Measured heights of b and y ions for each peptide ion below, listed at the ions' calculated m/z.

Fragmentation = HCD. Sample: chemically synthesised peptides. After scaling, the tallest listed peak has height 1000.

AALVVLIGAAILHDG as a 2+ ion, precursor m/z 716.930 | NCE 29
> mass=143.081 height=70 ann=b2
> mass=191.066 height=10 ann=y2
> mass=256.166 height=980 ann=b3
> mass=328.125 height=670 ann=y3
> mass=355.234 height=970 ann=b4
> mass=441.209 height=350 ann=y4
> mass=454.302 height=650 ann=b5
> mass=554.293 height=230 ann=y5
> mass=567.386 height=570 ann=b6
> mass=625.330 height=190 ann=y6
> mass=680.471 height=100 ann=b7
> mass=696.367 height=200 ann=y7
> mass=737.492 height=60 ann=b8
> mass=753.389 height=1000 ann=y8
> mass=808.529 height=50 ann=b9
> mass=866.473 height=550 ann=y9
> mass=879.566 height=40 ann=b10
> mass=979.557 height=490 ann=y10
> mass=992.650 height=10 ann=b11
> mass=1078.625 height=430 ann=y11
> mass=1177.694 height=90 ann=y12
> mass=1290.778 height=10 ann=y13

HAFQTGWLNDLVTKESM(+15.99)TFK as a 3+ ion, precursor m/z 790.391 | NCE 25
> mass=209.103 height=1000 ann=b2
> mass=828.379 height=333 ann=b7
> mass=943.472 height=333 ann=y16²⁺
> mass=987.482 height=333 ann=y8
> mass=1007.501 height=167 ann=y17²⁺
> mass=1081.035 height=833 ann=y18²⁺
> mass=1086.550 height=167 ann=y9
> mass=1116.554 height=167 ann=y19²⁺
> mass=1170.533 height=167 ann=b10

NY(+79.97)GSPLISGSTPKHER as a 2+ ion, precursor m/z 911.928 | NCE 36
> mass=175.119 height=160 ann=y1
> mass=304.162 height=70 ann=y2
> mass=358.080 height=370 ann=b2
> mass=415.101 height=210 ann=b3
> mass=441.220 height=170 ann=y3
> mass=502.133 height=230 ann=b4
> mass=556.296 height=50 ann=y10²⁺
> mass=661.365 height=140 ann=y12²⁺
> mass=666.368 height=290 ann=y5
> mass=712.270 height=50 ann=b6
> mass=854.448 height=140 ann=y7
> mass=911.469 height=380 ann=y8
> mass=998.501 height=1000 ann=y9
> mass=1111.585 height=460 ann=y10
> mass=1224.670 height=50 ann=y11
> mass=1321.722 height=410 ann=y12
> mass=1465.776 height=50 ann=y14

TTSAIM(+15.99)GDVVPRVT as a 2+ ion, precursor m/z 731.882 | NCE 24
> mass=120.066 height=10 ann=y1
> mass=203.103 height=80 ann=b2
> mass=290.135 height=20 ann=b3
> mass=361.172 height=140 ann=b4
> mass=375.235 height=40 ann=y3
> mass=472.288 height=1000 ann=y4
> mass=474.256 height=100 ann=b5
> mass=495.258 height=60 ann=y9²⁺
> mass=551.800 height=110 ann=y10²⁺
> mass=571.356 height=220 ann=y5
> mass=587.318 height=50 ann=y11²⁺
> mass=621.291 height=50 ann=b6
> mass=622.819 height=20 ann=b12²⁺
> mass=630.834 height=110 ann=y12²⁺
> mass=670.425 height=100 ann=y6
> mass=672.353 height=80 ann=b13²⁺
> mass=785.452 height=70 ann=y7
> mass=793.340 height=20 ann=b8
> mass=842.473 height=360 ann=y8
> mass=892.408 height=100 ann=b9
> mass=989.508 height=460 ann=y9
> mass=991.477 height=190 ann=b10
> mass=1088.529 height=20 ann=b11
> mass=1102.593 height=120 ann=y10
> mass=1173.630 height=50 ann=y11
> mass=1260.662 height=70 ann=y12

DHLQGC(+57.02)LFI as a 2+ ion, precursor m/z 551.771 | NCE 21
> mass=132.102 height=270 ann=y1
> mass=253.093 height=10 ann=b2
> mass=279.170 height=530 ann=y2
> mass=356.148 height=60 ann=b6²⁺
> mass=366.177 height=20 ann=b3
> mass=392.254 height=30 ann=y3
> mass=412.690 height=330 ann=b7²⁺
> mass=486.224 height=290 ann=b8²⁺
> mass=494.236 height=60 ann=b4
> mass=551.257 height=80 ann=b5
> mass=609.307 height=20 ann=y5
> mass=711.288 height=220 ann=b6
> mass=824.372 height=1000 ann=b7
> mass=971.440 height=450 ann=b8